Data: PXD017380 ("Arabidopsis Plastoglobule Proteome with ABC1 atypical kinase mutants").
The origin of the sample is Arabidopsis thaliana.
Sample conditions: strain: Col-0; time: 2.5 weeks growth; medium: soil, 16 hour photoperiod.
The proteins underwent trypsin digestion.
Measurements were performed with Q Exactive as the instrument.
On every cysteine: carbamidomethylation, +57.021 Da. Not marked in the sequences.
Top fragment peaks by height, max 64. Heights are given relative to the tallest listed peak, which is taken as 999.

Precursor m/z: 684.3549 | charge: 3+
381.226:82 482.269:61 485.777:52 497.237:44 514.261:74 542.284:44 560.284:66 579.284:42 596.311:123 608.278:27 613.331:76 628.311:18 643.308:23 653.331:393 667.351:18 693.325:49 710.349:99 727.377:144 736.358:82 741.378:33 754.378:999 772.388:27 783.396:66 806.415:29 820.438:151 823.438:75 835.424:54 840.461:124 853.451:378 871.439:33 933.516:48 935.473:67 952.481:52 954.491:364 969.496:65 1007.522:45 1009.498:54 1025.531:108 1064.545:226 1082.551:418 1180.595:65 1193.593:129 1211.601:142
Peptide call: VNLTNANLEGATVTGNTSFK
Posterior probability: 0.99
Alternative assignments: none in contention
Elemental formula: C87H143N25O32 | Theoretical neutral mass: 2050.0331 Da | Error: +4.8 ppm | Share of listed intensity explained: 83% | Neutral mass: 2050.043 Da | Residues the ladder does not order: V1-N5, T17-K20
Peak labels: 754.378 [y7] | 1082.551 [y11] | 653.331 [y6] | 853.451 [y8] | 954.491 [y9] | 1064.545 [y11-H2O] | 727.377 [b7] | 1211.601 [y12] | 1193.593 [y12-H2O] | 840.461 [b8] | 596.311 [y5] | 1025.531 [y10] | 710.349 [b7-NH3] | 736.358 [y7-H2O] | 613.331 [b6] | 823.438 [b8-NH3] | 969.496 [b9] | 1180.595 [b12-H2O] | 482.269 [y4] | 1009.498 [b10-NH3] | 835.424 [y8-H2O] | 952.481 [b9-NH3] | 1007.522 [y10-H2O] | 542.284 [b5] | 579.284 [y5-NH3]